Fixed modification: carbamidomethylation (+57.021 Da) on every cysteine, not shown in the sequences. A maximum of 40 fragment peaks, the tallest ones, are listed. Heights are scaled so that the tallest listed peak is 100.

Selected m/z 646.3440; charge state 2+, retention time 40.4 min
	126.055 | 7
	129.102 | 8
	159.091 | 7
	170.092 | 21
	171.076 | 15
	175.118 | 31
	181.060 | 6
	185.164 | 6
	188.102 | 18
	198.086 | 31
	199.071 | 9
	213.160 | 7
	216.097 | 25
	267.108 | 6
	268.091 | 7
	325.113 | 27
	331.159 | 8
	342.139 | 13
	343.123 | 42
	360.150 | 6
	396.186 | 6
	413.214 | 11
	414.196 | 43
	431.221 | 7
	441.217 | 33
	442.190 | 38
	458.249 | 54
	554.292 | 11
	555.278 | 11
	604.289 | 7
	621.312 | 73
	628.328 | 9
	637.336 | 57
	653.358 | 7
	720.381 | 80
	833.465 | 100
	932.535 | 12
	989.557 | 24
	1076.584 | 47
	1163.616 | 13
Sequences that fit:
1) QSSGVIVYPWR [near certain]
Modifications: none | Chemical formula: C60H90N16O16 | Theoretical neutral mass: 1290.6721 Da | Intensity explained: 78% | Bond coverage: 9 of 10 | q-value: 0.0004 | Source protein: Mucin-2 (Fcgbpl1, E9PVG8) | Species: Mus musculus | Neutral mass: 1290.673 Da | Cleavage: one end was not made by the enzyme | Order taken from the database: P9-W10
Labelled peaks: y1 at 175.118, y3 at 458.249, y4 at 621.312, y5 at 720.381, y6 at 833.465, y7 at 932.535, y8 at 989.557, y9 at 1076.584, y10 at 1163.616, b2 at 216.097, b4 at 360.150, y4-NH3 at 604.289, b2-H2O at 198.086, b2-NH3 at 199.071, b4-H2O at 342.139, b4-NH3 at 343.123, b5-NH3 at 442.190, b6-H2O at 554.292, b6-NH3 at 555.278, b7-H2O at 653.358, a2 at 188.102, precursor-H2O^2 at 637.336, VI-CO internal at 185.164, VI internal at 213.160, SSGV internal at 331.159, imm(W) at 159.091

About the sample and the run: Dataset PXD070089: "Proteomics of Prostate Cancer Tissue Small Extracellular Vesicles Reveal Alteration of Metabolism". Organism: Mus musculus. Sample details: material: prostate tissue small extracellular vesicles; extract: ultracentrifugation with iodixanol density cushion. The protease here was trypsin. The instrument in this experiment was Q Exactive HF; ions were fragmented by HCD.